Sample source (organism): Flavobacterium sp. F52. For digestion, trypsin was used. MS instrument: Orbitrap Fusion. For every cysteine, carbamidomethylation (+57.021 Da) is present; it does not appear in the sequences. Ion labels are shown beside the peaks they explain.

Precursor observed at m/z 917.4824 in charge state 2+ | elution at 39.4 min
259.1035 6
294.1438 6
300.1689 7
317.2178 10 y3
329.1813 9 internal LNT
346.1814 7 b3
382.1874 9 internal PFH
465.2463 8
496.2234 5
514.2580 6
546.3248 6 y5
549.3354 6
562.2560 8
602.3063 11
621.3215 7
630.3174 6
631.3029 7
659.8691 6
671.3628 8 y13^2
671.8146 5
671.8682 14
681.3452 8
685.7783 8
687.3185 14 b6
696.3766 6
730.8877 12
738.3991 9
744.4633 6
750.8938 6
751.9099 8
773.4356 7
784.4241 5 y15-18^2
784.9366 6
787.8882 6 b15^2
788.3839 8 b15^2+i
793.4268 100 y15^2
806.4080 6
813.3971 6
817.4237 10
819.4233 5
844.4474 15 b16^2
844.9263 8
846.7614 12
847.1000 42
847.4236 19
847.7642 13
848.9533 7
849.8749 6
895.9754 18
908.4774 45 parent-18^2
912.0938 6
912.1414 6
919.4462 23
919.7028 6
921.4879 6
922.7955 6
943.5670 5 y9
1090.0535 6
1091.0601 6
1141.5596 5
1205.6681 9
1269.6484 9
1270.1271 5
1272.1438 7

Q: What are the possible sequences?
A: FTPFHGGFGLLNTQGIK [very strong, 99%]

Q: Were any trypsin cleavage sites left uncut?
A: It has none.

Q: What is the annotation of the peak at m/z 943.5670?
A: The annotation at m/z 943.5670 is y9, which stands for the last 9 residues (GLLNTQGIK), charge 1+.

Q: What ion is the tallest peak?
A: m/z 793.4268 = y15^2; the last 15 residues (PFHGGFGLLNTQGIK), charge 2+.

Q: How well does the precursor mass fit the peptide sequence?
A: Calc. m/z 917.4860, error -3.9 ppm.